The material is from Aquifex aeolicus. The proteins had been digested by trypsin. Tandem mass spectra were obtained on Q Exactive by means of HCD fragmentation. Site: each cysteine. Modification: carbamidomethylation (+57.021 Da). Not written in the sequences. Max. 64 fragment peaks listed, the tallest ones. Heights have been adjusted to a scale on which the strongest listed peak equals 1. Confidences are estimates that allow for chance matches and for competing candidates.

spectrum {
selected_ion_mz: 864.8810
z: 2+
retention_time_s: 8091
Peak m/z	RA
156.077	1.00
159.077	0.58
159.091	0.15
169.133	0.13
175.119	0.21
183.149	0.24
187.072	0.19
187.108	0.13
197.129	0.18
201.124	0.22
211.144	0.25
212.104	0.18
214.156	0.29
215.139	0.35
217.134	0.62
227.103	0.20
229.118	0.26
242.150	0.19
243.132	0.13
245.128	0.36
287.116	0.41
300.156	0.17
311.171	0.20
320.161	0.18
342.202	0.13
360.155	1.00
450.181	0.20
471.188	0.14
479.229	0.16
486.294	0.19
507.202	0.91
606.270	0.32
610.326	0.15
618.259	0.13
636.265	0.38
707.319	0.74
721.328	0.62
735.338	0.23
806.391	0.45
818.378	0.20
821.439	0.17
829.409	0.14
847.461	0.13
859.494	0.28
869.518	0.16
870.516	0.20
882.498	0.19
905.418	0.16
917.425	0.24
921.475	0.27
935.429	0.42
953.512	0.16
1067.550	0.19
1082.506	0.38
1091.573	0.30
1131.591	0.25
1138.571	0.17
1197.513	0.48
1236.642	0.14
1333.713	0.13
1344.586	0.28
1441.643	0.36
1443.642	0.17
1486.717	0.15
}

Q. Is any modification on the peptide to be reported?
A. None.

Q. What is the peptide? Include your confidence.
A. TGEPFDFEVTVGYMH
Reliability: 99%

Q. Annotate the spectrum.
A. 156.077: y1 | 360.155: int(PFD) | 507.202: y4 | 707.319: y6 | 721.328: y12 2+ | 217.134: int(PF-CO) | 159.077: b2 | 806.391: y7 | 935.429: y8 | 287.116: y2 | 1082.506: y9 | 636.265: int(PFDFE) | 245.128: int(PF) | 1441.643: y12 | 606.270: y5 | 1344.586: y11 | 229.118: int(EV) | 917.425: y8-H2O | 735.338: int(PFDFEV) | 201.124: int(VT) | 227.103: int(EP) | 450.181: y3 | 187.072: int(GE) | 320.161: int(VGY)

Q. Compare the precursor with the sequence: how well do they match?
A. The expected m/z is 864.8823, making the error -1.5 ppm.

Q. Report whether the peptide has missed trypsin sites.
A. Zero missed sites.

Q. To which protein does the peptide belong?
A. DNA-directed RNA polymerase subunit beta (rpoB, O67762), residues 1327 to 1341.

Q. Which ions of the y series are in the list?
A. y1, y2, y3, y4, y5, y6, y7, y8, y9, y11 and y12.